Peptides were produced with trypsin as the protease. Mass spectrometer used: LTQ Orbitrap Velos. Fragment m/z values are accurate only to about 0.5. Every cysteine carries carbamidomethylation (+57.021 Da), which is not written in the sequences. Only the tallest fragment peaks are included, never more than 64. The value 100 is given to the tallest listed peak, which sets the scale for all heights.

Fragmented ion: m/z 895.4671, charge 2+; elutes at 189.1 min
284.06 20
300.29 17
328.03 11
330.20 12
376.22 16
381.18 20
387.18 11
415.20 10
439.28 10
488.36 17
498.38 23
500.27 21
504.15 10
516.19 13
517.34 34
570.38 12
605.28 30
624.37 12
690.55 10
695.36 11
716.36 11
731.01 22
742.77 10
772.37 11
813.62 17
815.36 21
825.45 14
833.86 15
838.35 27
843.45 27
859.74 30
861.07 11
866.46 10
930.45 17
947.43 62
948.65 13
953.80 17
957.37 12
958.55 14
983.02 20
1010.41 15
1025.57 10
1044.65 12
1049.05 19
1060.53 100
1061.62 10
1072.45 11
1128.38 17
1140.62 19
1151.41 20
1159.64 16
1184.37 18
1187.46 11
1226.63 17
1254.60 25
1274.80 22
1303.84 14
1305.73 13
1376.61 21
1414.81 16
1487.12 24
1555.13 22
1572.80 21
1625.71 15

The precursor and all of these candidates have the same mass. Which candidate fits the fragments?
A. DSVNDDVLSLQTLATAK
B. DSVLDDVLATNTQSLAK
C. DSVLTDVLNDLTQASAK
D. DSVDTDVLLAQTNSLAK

The peptide is DSVLTDVLNDLTQASAK (C).

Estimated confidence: 99%
Fragment matches:
b3-H2O	284.06
y4	376.22
a4	387.18
b4	415.20
a5	488.36
y5	504.15
b5	516.19
y6	605.28
b8-H2O	825.45
b8	843.45
y9-NH3	930.45
y9	947.43
b9	957.37
y10	1060.53
y10 iso1	1061.62
b10	1072.45
y11	1159.64
b13	1414.81
b15	1572.80
b16-H2O	1625.71